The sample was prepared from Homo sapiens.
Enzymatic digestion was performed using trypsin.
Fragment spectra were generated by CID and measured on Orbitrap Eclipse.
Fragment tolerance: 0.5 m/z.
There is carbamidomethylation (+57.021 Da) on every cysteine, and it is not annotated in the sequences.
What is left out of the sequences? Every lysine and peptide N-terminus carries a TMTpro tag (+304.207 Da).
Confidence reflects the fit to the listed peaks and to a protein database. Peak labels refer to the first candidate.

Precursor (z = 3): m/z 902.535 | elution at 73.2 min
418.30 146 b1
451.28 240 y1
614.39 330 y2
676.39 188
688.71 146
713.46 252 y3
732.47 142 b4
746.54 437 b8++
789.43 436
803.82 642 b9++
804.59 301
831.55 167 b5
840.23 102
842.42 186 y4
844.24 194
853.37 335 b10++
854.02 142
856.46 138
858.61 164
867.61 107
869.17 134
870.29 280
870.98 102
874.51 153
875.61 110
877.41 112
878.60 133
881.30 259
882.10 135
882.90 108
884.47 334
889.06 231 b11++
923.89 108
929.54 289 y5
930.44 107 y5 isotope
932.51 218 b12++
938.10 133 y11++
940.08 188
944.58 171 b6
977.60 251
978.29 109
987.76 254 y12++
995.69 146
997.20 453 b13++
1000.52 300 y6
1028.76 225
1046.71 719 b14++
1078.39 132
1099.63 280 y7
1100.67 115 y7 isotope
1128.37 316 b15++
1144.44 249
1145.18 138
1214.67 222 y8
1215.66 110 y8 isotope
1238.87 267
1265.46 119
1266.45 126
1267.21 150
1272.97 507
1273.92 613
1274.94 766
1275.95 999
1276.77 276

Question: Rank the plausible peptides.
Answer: ISNIVIKDDVASEVYK (near certain, 99%)

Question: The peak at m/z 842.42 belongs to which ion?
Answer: That's y4 at m/z 842.42, in other words the last 4 residues (EVYK), charge 1+.

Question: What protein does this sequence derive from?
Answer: GPI-anchor transamidase component PIGS (PIGS, Q96S52), residues 452 to 467.